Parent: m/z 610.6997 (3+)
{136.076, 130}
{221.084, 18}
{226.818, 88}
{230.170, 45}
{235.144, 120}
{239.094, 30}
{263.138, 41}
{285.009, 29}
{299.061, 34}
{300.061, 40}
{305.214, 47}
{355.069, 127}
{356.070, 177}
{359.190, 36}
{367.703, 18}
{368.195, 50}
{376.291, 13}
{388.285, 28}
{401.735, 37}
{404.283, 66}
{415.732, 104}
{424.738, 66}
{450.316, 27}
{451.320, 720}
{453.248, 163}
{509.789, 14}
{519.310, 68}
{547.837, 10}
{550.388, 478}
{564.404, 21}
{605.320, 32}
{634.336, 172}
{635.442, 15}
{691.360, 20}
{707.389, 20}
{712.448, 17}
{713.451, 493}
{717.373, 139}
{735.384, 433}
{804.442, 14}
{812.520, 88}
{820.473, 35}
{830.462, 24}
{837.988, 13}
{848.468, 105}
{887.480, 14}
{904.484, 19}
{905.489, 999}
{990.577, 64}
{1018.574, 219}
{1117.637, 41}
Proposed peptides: {"(tmtpro)-VDDTLGLVYVK(tmtpro)": "99%"}
Formula: C72[13C]14H142N14[15N]4O24; Bonds covered: 10 of 10; Species: Bdellovibrio bacteriovorus; Order taken from the database: none
Ions assigned: 451.320 is y1+ +K(tmtpro); 550.388 is y2+ +V; 713.451 is y3+ +Y; 812.520 is y4+ +V; 404.283 is b1+ +(tmtpro)-V; 519.310 is b2+ +D; 634.336 is b3+ +D; 735.384 is b4+ +T; 848.468 is b5+ +L; 905.489 is b6+ +G; 1018.574 is b7+ +L; 1117.637 is b8+ +V; 717.373 is b4-H2O+; 830.462 is b5-H2O+; 887.480 is b6-H2O+; 376.291 is a1+; 707.389 is a4+; 820.473 is a5+; 990.577 is a7+; 235.144 is internal VY-CO; 263.138 is internal VY; 136.076 is immonium Y; 305.214 is cleaved tag

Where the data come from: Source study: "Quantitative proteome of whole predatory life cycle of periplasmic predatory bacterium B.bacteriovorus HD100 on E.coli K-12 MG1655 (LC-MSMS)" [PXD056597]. Taxonomy: Bdellovibrio bacteriovorus HD100. Sample conditions: strain: HD100 and K-12 MG1655; material: cell pellet; genotype: wild type; medium: Ca/HEPES buffer. The proteins were cleaved with trypsin. Instrument of acquisition: Orbitrap Fusion Lumos.